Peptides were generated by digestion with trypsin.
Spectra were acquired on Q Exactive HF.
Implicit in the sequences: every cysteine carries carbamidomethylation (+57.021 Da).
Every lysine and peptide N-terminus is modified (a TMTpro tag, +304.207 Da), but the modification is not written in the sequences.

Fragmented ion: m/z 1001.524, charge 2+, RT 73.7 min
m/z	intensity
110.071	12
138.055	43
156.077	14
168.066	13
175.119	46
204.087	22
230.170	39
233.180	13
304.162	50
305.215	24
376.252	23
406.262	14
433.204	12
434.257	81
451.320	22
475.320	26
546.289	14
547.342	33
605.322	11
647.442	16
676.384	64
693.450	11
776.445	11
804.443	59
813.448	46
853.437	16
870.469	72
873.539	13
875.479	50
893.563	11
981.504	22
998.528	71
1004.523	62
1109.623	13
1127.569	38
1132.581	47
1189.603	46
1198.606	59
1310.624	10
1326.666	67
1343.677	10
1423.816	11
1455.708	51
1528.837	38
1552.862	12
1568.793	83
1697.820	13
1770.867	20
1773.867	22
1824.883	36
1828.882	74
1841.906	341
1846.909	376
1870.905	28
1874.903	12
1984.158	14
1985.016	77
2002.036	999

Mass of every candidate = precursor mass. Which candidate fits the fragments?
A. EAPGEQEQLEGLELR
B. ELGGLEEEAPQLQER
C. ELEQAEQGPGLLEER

C fits best.

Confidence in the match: 0.99
Fragment matches: prec = 2002.036, y14 = 1568.793, b1 = 434.257, y8 = 870.469, y9 = 998.528, y12 = 1326.666, b3 = 676.384, b6 = 1004.523, y11 = 1198.606, b4 = 804.443, y13 = 1455.708, b5 = 875.479, y2 = 304.162, b7 = 1132.581, y1 = 175.119, b8 = 1189.603, y7 = 813.448, y10 = 1127.569, b2 = 547.342, intact tag = 305.215, y9-NH3 = 981.504, y8-NH3 = 853.437, a1 = 406.262, y4 = 546.289, y3 = 433.204, a4 = 776.445, b10 = 1343.677